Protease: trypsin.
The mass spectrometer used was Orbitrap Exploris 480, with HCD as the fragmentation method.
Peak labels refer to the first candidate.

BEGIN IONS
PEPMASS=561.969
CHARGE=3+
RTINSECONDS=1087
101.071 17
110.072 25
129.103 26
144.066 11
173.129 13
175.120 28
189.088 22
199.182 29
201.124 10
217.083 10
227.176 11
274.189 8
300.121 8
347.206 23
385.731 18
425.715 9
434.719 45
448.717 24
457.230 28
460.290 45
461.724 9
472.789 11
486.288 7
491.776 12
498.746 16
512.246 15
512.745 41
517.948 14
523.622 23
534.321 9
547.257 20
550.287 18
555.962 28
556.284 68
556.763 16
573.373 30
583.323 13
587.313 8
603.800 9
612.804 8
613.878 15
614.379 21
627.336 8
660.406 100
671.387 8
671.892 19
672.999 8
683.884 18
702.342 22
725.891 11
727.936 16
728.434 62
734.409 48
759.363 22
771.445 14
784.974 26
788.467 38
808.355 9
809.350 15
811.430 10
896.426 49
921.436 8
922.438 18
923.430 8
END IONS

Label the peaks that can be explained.
101.071 is immonium Q, 110.072 is immonium H, 173.129 is int. SL-CO, 175.120 is y1, 189.088 is a2, 199.182 is int. LL-CO, 201.124 is int. SL, 217.083 is b2, 227.176 is int. LL, 300.121 is b3-H2O, 347.206 is y3, 385.731 is y7-H2O²⁺, 448.717 is b8²⁺, 460.290 is y4, 491.776 is y9²⁺, 512.745 is b9²⁺, 523.622 is y14³⁺, 547.257 is b10-H2O²⁺, 555.962 is precursor-H2O³⁺, 556.284 is precursor-NH3³⁺, 573.373 is y5, 587.313 is b5, 603.800 is b11-H2O²⁺, 612.804 is b11²⁺, 627.336 is y11²⁺, 660.406 is y6, 683.884 is y12²⁺, 702.342 is b6, 725.891 is y13-NH3²⁺, 734.409 is y13²⁺, 759.363 is b7, 771.445 is y7-NH3, 788.467 is y7, 896.426 is b8

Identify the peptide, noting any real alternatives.
- DTTLRDGHQSLLATR (99%)